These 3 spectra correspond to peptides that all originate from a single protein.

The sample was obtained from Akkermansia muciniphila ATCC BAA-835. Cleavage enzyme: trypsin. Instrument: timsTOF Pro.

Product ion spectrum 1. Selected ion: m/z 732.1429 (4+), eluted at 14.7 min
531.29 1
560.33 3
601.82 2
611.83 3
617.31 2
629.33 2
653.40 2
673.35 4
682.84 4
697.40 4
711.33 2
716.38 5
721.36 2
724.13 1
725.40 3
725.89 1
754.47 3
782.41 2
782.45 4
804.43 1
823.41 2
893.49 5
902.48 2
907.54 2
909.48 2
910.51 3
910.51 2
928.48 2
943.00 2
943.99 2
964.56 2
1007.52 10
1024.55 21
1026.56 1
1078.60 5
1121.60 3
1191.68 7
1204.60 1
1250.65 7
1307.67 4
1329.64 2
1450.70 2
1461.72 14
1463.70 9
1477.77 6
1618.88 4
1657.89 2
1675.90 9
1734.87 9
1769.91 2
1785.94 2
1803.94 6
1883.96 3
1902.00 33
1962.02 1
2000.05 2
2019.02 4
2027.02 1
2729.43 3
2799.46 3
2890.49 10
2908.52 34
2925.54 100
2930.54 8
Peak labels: 2925.54: precursor, 1902.00: y18, 1024.55: b9, 1007.52: b9-NH3, 1675.90: y16, 1734.87: b16, 1250.65: b11, 1191.68: y11, 1477.77: b14, 893.49: b8-NH3, 1078.60: y10, 716.38: y13-NH3++, 1618.88: y15, 1307.67: b12, 697.40: y6, 782.45: b7, 682.84: b13++, 2019.02: b19, 560.33: y5, 910.51: b8, 1121.60: b10, 964.56: y9, 907.54: y8, 1657.89: y16-H2O, 943.00: y18-NH3++, 909.48: y25+++, 653.40: b6, 617.31: b11-NH3++, 1962.02: b18, 531.29: y10-NH3++
Call: KAVRPTEQNPEGGIQEINGPIHISNVK
P(correct): 99%

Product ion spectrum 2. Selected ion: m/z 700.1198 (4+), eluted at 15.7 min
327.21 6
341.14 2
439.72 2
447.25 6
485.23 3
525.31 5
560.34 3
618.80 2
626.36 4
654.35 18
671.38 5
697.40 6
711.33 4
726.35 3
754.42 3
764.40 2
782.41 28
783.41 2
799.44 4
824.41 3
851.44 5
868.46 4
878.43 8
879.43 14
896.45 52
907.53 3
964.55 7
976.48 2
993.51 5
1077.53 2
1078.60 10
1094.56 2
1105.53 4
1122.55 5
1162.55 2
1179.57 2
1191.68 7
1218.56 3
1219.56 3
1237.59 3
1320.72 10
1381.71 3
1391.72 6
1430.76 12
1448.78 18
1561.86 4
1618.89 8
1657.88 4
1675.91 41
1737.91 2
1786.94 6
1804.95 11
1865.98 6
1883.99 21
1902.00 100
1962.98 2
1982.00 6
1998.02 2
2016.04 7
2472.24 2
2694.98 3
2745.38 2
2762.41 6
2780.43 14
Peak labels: 1902.00: y18, 896.45: b8, 1675.91: y16, 782.41: b7, 1883.99: y18-H2O, 1448.78: y13, 654.35: b6, 879.43: b8-NH3, 1430.76: y13-H2O, 1804.95: y17, 1320.72: y12, 1078.60: y10, 1618.89: y15, 964.55: y9, 2016.04: y19, 1191.68: y11, 1786.94: y17-H2O, 327.21: b3, 447.25: y4, 697.40: y6, 993.51: b9, 1122.55: b10, 525.31: b5, 868.46: a8, 1105.53: b10-NH3, 1561.86: y14, 626.36: a6, 754.42: a7, 485.23: internal QEIN, 1219.56: b12-NH3, 560.34: y5, 907.53: y8, 341.14: internal NPE, 1162.55: b11-NH3, 618.80: b12++, 1998.02: y19-H2O, 1094.56: a10, 976.48: b9-NH3, 1179.57: b11, 764.40: b7-H2O
Call: AVRPTEQNPEGGIQEINGPIHISNVK
P(correct): 99%

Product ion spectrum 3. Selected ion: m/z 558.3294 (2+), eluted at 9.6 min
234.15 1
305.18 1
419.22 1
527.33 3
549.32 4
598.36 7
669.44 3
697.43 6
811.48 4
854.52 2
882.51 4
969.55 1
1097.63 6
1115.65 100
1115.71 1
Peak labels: 1115.65: precursor, 598.36: b6, 697.43: b7, 882.51: b9, 811.48: b8, 549.32: precursor-H2O++, 669.44: a7, 527.33: b5, 854.52: a9, 419.22: y4, 305.18: y3, 969.55: b10, 234.15: y2
Call: RGTVLAVNASK
P(correct): 99%

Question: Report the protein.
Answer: Large ribosomal subunit protein uL24 (rplX, B2UQM2).

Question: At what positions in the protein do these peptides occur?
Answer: RGTVLAVNASK (23-33), KAVRPTEQNPEGGIQEINGPIHISNVK (46-72), AVRPTEQNPEGGIQEINGPIHISNVK (47-72).

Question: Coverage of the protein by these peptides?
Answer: 38/75 residues (51%).